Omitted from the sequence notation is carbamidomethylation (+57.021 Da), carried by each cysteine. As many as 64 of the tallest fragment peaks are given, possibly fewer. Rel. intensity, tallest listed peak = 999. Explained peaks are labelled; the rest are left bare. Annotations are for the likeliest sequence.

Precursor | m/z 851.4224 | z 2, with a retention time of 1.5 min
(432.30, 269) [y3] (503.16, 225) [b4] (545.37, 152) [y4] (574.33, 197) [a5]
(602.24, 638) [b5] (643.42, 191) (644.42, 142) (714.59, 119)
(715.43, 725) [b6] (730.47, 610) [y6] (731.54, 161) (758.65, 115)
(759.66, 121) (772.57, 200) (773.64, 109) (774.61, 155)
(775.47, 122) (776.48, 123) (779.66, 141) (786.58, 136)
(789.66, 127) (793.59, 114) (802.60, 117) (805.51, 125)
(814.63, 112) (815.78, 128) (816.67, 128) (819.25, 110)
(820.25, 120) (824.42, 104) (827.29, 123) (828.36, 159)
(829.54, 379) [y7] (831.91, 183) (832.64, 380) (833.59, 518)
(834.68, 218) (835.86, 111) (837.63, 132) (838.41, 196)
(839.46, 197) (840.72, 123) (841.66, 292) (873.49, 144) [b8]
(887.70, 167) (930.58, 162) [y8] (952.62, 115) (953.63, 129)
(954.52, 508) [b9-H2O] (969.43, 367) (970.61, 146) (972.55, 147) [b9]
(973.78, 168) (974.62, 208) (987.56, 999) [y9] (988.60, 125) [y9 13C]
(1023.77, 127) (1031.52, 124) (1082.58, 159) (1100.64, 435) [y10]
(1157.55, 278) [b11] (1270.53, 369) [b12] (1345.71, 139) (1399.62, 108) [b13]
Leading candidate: [Gln->pyro-Glu]-QEFDVIGTVNALEQR
P(correct): 99%
Close rivals: none
Modified residues: cyclisation to pyroglutamate on the N-terminus
Elemental formula: C74H116N20O26
Theoretical neutral mass: 1700.8370 Da
Neutral mass: 1700.830 Da

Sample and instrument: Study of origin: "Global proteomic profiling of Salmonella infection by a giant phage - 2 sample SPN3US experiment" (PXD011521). For digestion, trypsin was used. The mass spectrometer used for acquisition was LTQ Orbitrap Velos. Fragments were measured at unit resolution, so match them within 0.5 m/z.